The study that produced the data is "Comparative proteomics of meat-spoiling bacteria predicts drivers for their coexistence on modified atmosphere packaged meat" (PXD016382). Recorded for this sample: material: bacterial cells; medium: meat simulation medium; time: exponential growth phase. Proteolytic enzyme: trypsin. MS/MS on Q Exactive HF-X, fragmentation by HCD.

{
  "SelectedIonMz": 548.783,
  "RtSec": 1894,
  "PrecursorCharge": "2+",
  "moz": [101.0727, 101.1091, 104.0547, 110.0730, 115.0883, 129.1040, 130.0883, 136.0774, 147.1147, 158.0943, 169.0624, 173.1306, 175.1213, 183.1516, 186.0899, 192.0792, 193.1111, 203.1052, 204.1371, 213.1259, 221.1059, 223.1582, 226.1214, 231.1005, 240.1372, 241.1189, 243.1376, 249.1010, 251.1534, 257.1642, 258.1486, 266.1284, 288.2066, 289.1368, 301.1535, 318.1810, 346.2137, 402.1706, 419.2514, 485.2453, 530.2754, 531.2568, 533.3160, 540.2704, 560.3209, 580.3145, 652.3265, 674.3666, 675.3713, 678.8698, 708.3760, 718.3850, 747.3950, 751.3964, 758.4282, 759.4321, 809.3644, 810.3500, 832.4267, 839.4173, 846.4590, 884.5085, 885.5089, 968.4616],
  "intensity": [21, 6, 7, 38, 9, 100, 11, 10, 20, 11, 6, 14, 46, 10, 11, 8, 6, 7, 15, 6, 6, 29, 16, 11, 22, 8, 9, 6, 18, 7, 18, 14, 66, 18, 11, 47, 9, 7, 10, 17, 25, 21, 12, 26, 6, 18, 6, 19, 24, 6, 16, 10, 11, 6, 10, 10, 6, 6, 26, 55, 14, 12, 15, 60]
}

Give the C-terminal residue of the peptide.
R, arginine.

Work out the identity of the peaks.
- 101.0727: imm Q
- 101.1091: a1
- 104.0547: imm M
- 136.0774: imm Y
- 158.0943: y1-NH3
- 175.1213: y1
- 240.1372: b2-H2O
- 241.1189: b2-NH3
- 258.1486: b2
- 288.2066: y2
- 540.2704: precursor-NH3++
- 580.3145: y4
- 708.3760: y5
- 809.3644: b6
- 839.4173: y6
- 968.4616: y7

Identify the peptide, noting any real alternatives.
KEMQYELR
Match confidence: 0.99
Probable second peptide in the scan: KQLYPQPINAEGKR/3 at m/z 547.98, with b2 257.1642, b4 533.3160, y5 560.3209, y6 674.3666, b6 758.4282, y8 884.5085